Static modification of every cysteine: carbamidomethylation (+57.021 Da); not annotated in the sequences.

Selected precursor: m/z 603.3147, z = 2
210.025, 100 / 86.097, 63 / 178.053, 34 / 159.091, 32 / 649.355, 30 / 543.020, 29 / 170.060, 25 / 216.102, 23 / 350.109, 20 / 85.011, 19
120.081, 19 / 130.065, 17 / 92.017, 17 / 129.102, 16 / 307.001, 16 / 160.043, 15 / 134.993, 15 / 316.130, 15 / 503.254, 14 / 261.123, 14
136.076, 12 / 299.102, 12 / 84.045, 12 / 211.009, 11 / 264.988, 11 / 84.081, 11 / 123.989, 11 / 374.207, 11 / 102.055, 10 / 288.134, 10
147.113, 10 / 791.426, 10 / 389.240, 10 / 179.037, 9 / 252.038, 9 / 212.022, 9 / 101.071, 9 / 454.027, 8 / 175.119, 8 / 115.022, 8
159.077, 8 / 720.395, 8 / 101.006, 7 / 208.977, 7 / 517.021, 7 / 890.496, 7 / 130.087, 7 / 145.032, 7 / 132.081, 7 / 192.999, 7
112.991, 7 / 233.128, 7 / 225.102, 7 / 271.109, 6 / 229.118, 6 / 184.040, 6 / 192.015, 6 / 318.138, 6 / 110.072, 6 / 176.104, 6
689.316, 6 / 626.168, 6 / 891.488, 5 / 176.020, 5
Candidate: WEVAAPYIEK [probable]
Molecular formula: C58H84N12O16 | Intensity explained: 31% | Bond coverage: 6 of 9 | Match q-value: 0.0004 | Source protein: Histidine ammonia-lyase (HAL, P42357) | Position in protein: 613-622 | Taxon: Homo sapiens | Measured neutral mass: 1204.615 Da | Specificity: one end was not made by the enzyme | Residues whose order the peaks leave open: W1-E2, P6-Y7, I8-E9
Assignments: 84.045: immonium E-18, 84.081: immonium K-17, 86.097: immonium L/I, 102.055: immonium E, 129.102: y1-18, 130.087: y1-17, 136.076: immonium Y, 147.113: y1, 159.091: immonium W, 288.134: a2, 316.130: b2, 374.207: internal-PYI, 389.240: y3, 649.355: y5, 720.395: y6, 791.426: y7, 890.496: y8

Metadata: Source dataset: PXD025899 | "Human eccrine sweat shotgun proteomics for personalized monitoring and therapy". Organism: Homo sapiens. Sample conditions: material: eccrine sweat; clinical group: healthy. The peptides result from digestion with trypsin. Spectrometer: Q Exactive Plus. Multiply charged fragments may be listed at their singly charged m/z, since the data were charge-deconvoluted.